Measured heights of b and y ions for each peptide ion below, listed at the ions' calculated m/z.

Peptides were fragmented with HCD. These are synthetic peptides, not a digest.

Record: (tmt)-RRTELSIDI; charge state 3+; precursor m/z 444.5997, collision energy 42
132.102 930 y(1)+
193.639 28 b(1)++
247.129 347 y(2)+
271.690 166 b(2)++
322.214 55 b(3)++
386.271 97 b(1)+
386.735 999 b(4)++
443.277 430 b(5)++
486.793 819 b(6)++
543.335 125 b(7)++
600.849 222 b(8)++
772.463 42 b(4)+
885.547 55 b(5)+
972.579 42 b(6)+

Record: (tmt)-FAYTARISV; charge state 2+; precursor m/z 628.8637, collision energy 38
118.086 50 y(1)+
205.118 350 y(2)+
377.239 500 b(1)+
448.276 400 b(2)+
470.266 999 b(6)++
474.303 50 y(4)+
526.808 100 b(7)++
545.341 100 y(5)+
570.324 250 b(8)++
611.339 500 b(3)+
646.388 150 y(6)+
712.387 400 b(4)+
783.424 250 b(5)+
809.452 200 y(7)+
880.489 400 y(8)+

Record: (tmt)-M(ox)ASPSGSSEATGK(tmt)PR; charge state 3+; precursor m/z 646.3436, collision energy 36
175.119 309 y(1)+
272.172 288 y(2)+
315.218 51 y(3)++
343.729 144 y(4)++
377.206 175 b(1)+
394.253 113 y(5)++
429.772 679 y(6)++
448.243 113 b(2)+
494.293 93 y(7)++
535.275 258 b(3)+
537.809 165 y(8)++
581.325 93 y(9)++
609.836 165 y(10)++
686.451 82 y(4)+
701.878 999 y(12)++
719.360 82 b(5)+
745.394 453 y(13)++
776.381 113 b(6)+
780.913 814 y(14)++
787.499 216 y(5)+
833.430 82 b(13)++
863.413 62 b(7)+
987.578 72 y(7)+
1074.610 93 y(8)+
1079.488 93 b(9)+
1402.749 144 y(12)+
1489.781 82 y(13)+

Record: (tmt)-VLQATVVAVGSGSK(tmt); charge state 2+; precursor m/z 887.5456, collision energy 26
329.239 729 b(1)+
376.276 290 y(1)+
442.323 519 b(2)+
463.308 100 y(2)+
520.329 240 y(3)+
570.381 539 b(3)+
607.361 220 y(4)+
641.418 470 b(4)+
664.383 999 y(5)+
723.430 20 y(13)++
742.466 370 b(5)+
763.451 440 y(6)+
834.488 779 y(7)+
841.534 629 b(6)+
933.557 679 y(8)+
940.603 569 b(7)+
1011.640 360 b(8)+
1032.625 220 y(9)+
1110.708 380 b(9)+
1133.673 280 y(10)+
1167.730 80 b(10)+
1204.710 250 y(11)+
1254.762 60 b(11)+
1311.783 20 b(12)+
1332.768 210 y(12)+
1398.815 50 b(13)+
1445.853 260 y(13)+

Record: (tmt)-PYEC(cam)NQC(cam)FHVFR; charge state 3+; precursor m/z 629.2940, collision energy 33
175.119 549 y(1)+
279.661 290 y(4)++
322.187 509 y(2)+
421.256 609 y(3)+
490.286 569 b(2)+
558.315 719 y(4)+
619.329 999 b(3)+
705.383 549 y(5)+
733.313 110 b(9)++
779.360 390 b(4)+
865.414 869 y(6)+
893.402 410 b(5)+
993.472 180 y(7)+
1021.461 160 b(6)+
1181.492 130 b(7)+
1328.560 120 b(8)+

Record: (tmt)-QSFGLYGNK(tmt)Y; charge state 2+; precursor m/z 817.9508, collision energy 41
358.229 939 b(1)+
445.261 609 b(2)+
539.339 360 y(2)+
592.329 500 b(3)+
649.351 999 b(4)+
653.382 250 y(3)+
710.403 579 y(4)+
762.435 659 b(5)+
873.467 470 y(5)+
925.498 280 b(6)+
982.520 90 b(7)+
1043.572 230 y(7)+
1096.562 160 b(8)+
1277.673 190 y(9)+

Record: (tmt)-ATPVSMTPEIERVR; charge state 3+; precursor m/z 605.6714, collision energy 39
175.119 549 y(1)+
215.648 310 y(3)++
274.187 120 y(2)+
280.169 30 y(4)++
301.207 310 b(1)+
336.711 340 y(5)++
402.255 959 b(2)+
430.288 110 y(3)+
449.759 729 y(7)++
499.308 40 b(3)+
500.283 150 y(8)++
559.331 70 y(4)+
565.803 60 y(9)++
598.376 569 b(4)+
609.319 110 y(10)++
672.415 110 y(5)+
685.408 999 b(5)+
707.380 300 y(12)++
757.903 100 y(13)++
771.413 140 b(12)++
801.458 80 y(6)+
816.449 270 b(6)+
820.948 110 b(13)++
898.510 490 y(7)+
917.496 120 b(7)+
999.558 60 y(8)+
1130.599 20 y(9)+
1143.592 20 b(9)+
1217.631 40 y(10)+

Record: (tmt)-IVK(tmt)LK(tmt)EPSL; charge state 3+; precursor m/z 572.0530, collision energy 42
132.102 40 y(1)+
219.134 290 y(2)+
316.187 460 y(3)+
343.254 999 b(1)+
400.294 280 b(3)++
442.323 450 b(2)+
445.229 20 y(4)+
456.836 190 b(4)++
635.465 90 b(5)++
636.918 190 y(7)++
686.452 440 y(8)++
699.986 190 b(6)++
799.581 140 b(3)+
802.487 310 y(5)+
912.665 60 b(4)+
915.571 190 y(6)+

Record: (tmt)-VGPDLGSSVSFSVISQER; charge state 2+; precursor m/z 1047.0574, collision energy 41
175.119 529 y(1)+
304.162 80 y(2)+
329.239 719 b(1)+
386.260 380 b(2)+
519.252 150 y(4)+
598.340 999 b(4)+
632.336 150 y(5)+
711.424 80 b(5)+
731.405 100 y(6)+
768.445 70 b(6)+
818.437 90 y(7)+
855.477 110 b(7)+
942.509 170 b(8)+
1041.578 110 b(9)+
1052.537 190 y(9)+
1128.610 70 b(10)+
1362.710 90 b(12)+
1382.691 90 y(13)+
1495.775 130 y(14)+

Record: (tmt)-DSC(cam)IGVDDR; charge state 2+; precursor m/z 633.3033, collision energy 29
175.119 450 y(1)+
290.146 999 y(2)+
345.197 210 b(1)+
405.173 40 y(3)+
432.229 10 b(2)+
561.263 20 y(5)+
592.260 60 b(3)+
674.347 30 y(6)+
705.344 90 b(4)+
762.365 60 b(5)+
834.377 10 y(7)+
861.434 110 b(6)+
921.409 120 y(8)+
976.461 949 b(7)+
1091.488 360 b(8)+

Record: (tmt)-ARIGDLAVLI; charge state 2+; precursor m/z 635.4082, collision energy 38
132.102 60 y(1)+
245.186 250 y(2)+
371.724 559 b(5)++
428.266 170 b(6)++
457.308 20 b(2)+
463.785 919 b(7)++
513.319 999 b(8)++
569.861 380 b(9)++
742.441 160 b(5)+
855.525 60 b(6)+
926.562 320 b(7)+
1025.630 260 b(8)+
1138.715 30 b(9)+

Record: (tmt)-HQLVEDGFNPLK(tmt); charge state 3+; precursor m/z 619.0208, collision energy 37
248.147 260 b(2)++
293.710 270 y(3)++
304.690 380 b(3)++
350.731 10 y(4)++
354.224 160 b(4)++
367.229 210 b(1)+
376.276 679 y(1)+
418.745 100 b(5)++
476.258 170 b(6)++
489.360 380 y(2)+
495.288 410 b(2)+
504.769 180 b(7)++
586.413 999 y(3)+
608.372 440 b(3)+
635.325 20 b(9)++
700.456 160 y(4)+
707.440 290 b(4)+
836.483 110 b(5)+
847.524 10 y(5)+
904.545 20 y(6)+
951.510 140 b(6)+
1008.531 230 b(7)+
1019.572 10 y(7)+
1148.615 10 y(8)+
1155.600 50 b(8)+
1269.642 50 b(9)+